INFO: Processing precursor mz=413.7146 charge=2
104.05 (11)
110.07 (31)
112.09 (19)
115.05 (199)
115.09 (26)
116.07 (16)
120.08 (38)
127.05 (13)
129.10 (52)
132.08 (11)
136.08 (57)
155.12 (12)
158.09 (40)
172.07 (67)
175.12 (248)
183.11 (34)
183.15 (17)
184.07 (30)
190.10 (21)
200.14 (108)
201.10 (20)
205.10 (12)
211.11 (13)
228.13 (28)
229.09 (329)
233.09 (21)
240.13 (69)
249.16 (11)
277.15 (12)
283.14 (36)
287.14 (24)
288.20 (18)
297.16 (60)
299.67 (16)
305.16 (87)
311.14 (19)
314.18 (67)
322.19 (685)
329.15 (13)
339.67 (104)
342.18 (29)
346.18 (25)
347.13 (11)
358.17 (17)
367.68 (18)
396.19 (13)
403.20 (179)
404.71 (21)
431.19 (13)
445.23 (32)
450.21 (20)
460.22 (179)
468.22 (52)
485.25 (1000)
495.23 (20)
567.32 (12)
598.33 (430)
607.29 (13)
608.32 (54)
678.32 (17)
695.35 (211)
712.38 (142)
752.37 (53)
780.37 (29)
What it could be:
1. GGNLYFR (0.99)
Mods: none; Molecular formula: C38H55N11O10; Mass error: +1.6 ppm; Matched intensity: 76%; Taxon: Akkermansia muciniphila; Measured neutral mass: 825.415 Da; Order taken from the database: none
Identified fragments: 112.09 imm. R-NH3; 115.05 b2; 120.08 imm. F; 136.08 imm. Y; 158.09 y1-NH3; 172.07 internal GN; 175.12 y1; 200.14 internal NL-CO; 201.10 a3; 228.13 internal NL; 229.09 b3; 249.16 internal LY-CO; 277.15 internal LY; 283.14 internal YF-CO; 299.67 y4++; 305.16 y2-NH3; 311.14 internal YF; 314.18 a4; 322.19 y2; 342.18 b4; 404.71 precursor-H2O++; 468.22 y3-NH3; 485.25 y3; 598.33 y4; 695.35 y5-NH3; 712.38 y5; 752.37 y6-NH3

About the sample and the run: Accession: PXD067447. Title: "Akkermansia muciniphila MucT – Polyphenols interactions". The origin of the sample is Akkermansia muciniphila ATCC BAA-835. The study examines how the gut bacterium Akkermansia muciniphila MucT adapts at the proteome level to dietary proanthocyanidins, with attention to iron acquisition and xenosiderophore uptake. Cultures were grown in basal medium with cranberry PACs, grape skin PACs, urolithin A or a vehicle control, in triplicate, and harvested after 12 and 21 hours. Conditions of this sample: strain: MucT (ATCC BAA-835); material: cells; medium: basal medium; treatment: vehicle control; time: 21 h. Enzyme: trypsin. MS instrument: Orbitrap Exploris 480 | fragmentation: HCD.